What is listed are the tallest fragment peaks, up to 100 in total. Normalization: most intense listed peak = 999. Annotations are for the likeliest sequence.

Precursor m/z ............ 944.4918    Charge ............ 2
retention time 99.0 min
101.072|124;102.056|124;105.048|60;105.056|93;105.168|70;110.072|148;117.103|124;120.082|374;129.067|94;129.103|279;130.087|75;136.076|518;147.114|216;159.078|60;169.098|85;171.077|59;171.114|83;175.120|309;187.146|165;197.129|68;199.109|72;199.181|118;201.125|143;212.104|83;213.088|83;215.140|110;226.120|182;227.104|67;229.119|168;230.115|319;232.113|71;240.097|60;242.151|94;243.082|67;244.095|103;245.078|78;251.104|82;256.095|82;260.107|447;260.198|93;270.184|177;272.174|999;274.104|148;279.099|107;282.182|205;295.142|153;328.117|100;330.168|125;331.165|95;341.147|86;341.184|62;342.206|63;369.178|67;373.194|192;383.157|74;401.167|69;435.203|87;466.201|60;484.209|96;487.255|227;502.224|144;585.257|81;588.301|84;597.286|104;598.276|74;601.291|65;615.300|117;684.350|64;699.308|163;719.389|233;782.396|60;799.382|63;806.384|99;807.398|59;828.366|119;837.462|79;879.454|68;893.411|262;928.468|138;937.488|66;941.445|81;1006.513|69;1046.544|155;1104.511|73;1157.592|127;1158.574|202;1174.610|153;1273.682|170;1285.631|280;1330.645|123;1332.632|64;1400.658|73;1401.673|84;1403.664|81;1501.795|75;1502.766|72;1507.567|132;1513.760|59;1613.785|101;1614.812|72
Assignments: y1 +K at 147.11, y2 +L at 260.20, y9 at 1046.54, y10 +Q at 1174.61, y11 +V at 1273.68, y13 +DL at 1501.80, b3 +GDT at 274.10, b6 +LDL at 615.30, y1-H2O at 129.10, y1-NH3 at 130.09, y10-NH3 at 1157.59, b3-H2O at 256.10, b4-H2O at 369.18, b5-H2O at 484.21, b6-H2O at 597.29, Q immonium at 101.07
Candidates:
  GDTLDLVQTNDQNTLLK	strong
Molecular formula: C79H134N22O31; Monoisotopic mass: 1886.9585 Da; Precursor error: +5.6 ppm; Cleavages seen: 7 of 16; Protein: Nucleoporin (CAALFM_CR00230WA, A0A1D8PRM4); Observed mass: 1886.969 Da; Order not shown by the fragments: G1-T3, D5-L6, T9-L15
Further peaks fit a co-eluting peptide: VC(+57.02)LLDPAAETDLTPQDK/2 at m/z 943.46, with b2 at 260.11, b3 at 373.19, y4 at 487.26, y5 at 588.30, y12 at 1285.63, y13 at 1400.66

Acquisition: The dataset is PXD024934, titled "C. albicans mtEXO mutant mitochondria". Organism(s): Candida albicans. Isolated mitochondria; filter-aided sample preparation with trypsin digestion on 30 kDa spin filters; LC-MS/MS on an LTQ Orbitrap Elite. The digesting enzyme was trypsin. Acquisition details: instrument LTQ Orbitrap Elite, fragmentation HCD.